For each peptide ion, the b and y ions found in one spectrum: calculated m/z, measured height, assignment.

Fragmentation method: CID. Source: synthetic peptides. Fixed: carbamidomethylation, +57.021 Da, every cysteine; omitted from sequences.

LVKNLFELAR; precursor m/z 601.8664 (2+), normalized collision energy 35
```text
(175.119 4.00) <y1>
(213.160 5.00) <b2>
(246.156 9.00) <y2>
(284.694 2.00) <b5(2+)>
(318.179 2.00) <y5(2+)>
(341.255 31.01) <b3>
(358.229 8.00) <b6(2+)>
(359.240 14.00) <y3>
(431.743 4.00) <y7(2+)>
(455.298 50.00) <b4>
(479.292 5.00) <b8(2+)>
(488.283 24.00) <y4>
(495.790 100.00) <y8(2+)>
(514.811 5.00) <b9(2+)>
(545.324 62.01) <y9(2+)>
(568.382 25.00) <b5>
(635.351 37.99) <y5>
(715.450 14.00) <b6>
(748.435 50.98) <y6>
(844.493 9.00) <b7>
(862.478 4.00) <y7>
(957.577 5.00) <b8>
(990.573 23.00) <y8>
(1028.614 9.00) <b9>
(1089.641 1.00) <y9>
```

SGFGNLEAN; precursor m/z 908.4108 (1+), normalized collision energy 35
```text
(349.151 3.28) <b4>
(446.225 32.79) <y4>
(463.194 11.47) <b5>
(560.267 8.20) <y5>
(576.278 29.52) <b6>
(617.289 18.03) <y6>
(705.320 40.99) <b7>
(764.357 22.95) <y7>
(776.357 100.00) <b8>
(821.379 8.20) <y8>
```

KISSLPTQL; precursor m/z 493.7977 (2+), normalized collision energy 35
```text
(242.186 9.00) <b2>
(260.160 6.00) <y2>
(329.218 4.00) <b3>
(361.208 8.00) <y3>
(364.221 3.00) <b7(2+)>
(416.250 8.00) <b4>
(428.250 25.00) <b8(2+)>
(458.261 97.02) <y4>
(529.334 100.00) <b5>
(571.345 6.00) <y5>
(626.387 4.00) <b6>
(658.377 5.00) <y6>
(727.435 12.00) <b7>
(745.409 6.00) <y7>
(855.493 17.00) <b8>
```

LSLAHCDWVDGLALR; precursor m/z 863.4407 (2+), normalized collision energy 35
```text
(288.203 2.25) <y2>
(314.207 2.25) <b3>
(359.240 11.24) <y3>
(385.245 4.50) <b4>
(399.184 2.25) <b7(2+)>
(465.264 1.12) <y8(2+)>
(472.324 3.37) <y4>
(492.224 2.25) <b8(2+)>
(522.303 20.23) <b5>
(522.777 5.62) <y9(2+)>
(529.346 80.91) <y5>
(541.758 2.25) <b9(2+)>
(599.271 7.87) <b10(2+)>
(602.793 5.62) <y10(2+)>
(627.782 4.50) <b11(2+)>
(644.373 29.22) <y6>
(671.322 100.00) <y11(2+)>
(682.334 21.35) <b6>
(684.324 1.12) <b12(2+)>
(706.841 23.60) <y12(2+)>
(743.441 40.45) <y7>
(763.383 21.35) <y13(2+)>
(776.385 5.62) <b14(2+)>
(797.361 32.59) <b7>
(806.899 26.98) <y14(2+)>
(929.520 44.95) <y8>
(983.440 98.88) <b8>
(1044.547 42.70) <y9>
(1082.509 20.23) <b9>
(1197.536 51.71) <b10>
(1204.578 76.42) <y10>
(1254.557 6.74) <b11>
(1341.637 30.35) <y11>
(1367.641 10.11) <b12>
(1412.674 6.74) <y12>
(1438.678 4.50) <b13>
(1525.758 1.12) <y13>
(1551.762 6.74) <b14>
```